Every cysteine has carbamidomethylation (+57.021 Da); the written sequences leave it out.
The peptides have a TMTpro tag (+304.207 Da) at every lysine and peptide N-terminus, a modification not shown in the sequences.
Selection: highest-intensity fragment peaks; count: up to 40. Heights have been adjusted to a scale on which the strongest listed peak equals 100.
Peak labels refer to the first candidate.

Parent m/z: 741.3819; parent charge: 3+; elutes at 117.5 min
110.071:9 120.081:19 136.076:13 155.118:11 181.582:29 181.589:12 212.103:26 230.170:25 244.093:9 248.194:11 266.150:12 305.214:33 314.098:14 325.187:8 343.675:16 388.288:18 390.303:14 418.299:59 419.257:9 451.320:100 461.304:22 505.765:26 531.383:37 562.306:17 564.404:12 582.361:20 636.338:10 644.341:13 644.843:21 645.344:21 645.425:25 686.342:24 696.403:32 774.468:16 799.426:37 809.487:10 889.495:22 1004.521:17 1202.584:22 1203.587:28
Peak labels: 451.320 y1 +K, 582.361 y2 +M, 696.403 y3 +N, 809.487 y4 +L, 418.299 b1 +I, 531.383 b2 +I, 645.425 b3 +N, 774.468 b4 +E, 889.495 b5 +D, 1004.521 b6 +D, 1202.584 b8-H3PO4, 390.303 a1, 244.093 internal NE, 305.214 intact tag, 1203.587 b8-H3PO4 isotope
Leading candidate: IINEDDES(+79.97)LLNMK (confident, 99%)
Precursor error: +1.8 ppm
Intensity explained: 51%
Backbone bonds with an ion: 10 of 12
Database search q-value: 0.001
Protein match: Nucleoside transporter 2 (PF3D7_0824400, Q8IB78)
Taxon: Plasmodium falciparum

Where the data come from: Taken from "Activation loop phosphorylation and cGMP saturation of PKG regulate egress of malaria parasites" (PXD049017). The sample material stems from Plasmodium falciparum 3D7. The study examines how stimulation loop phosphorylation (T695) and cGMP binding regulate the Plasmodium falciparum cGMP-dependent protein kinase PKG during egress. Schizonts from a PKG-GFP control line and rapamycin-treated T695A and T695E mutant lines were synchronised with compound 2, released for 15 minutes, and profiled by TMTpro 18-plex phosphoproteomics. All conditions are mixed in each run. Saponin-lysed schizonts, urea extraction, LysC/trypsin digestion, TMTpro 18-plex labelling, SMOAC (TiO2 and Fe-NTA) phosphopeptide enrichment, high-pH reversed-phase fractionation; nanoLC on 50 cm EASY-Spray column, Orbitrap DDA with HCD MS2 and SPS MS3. Recorded for this sample: strain: 3D7; material: schizonts; treatment: compound 2 for 2 h then washout for 15 min; extract: phosphopeptides (SMOAC TiO2 and Fe-NTA), high pH reversed-phase fraction; tmt mix: PKG-GFP control, pkg T695A and pkg T695E lines (rapamycin treated), 3 biological x 2 technical replicates; fraction: 4. Digested with trypsin. Fragmentation: HCD; instrument: Orbitrap Eclipse.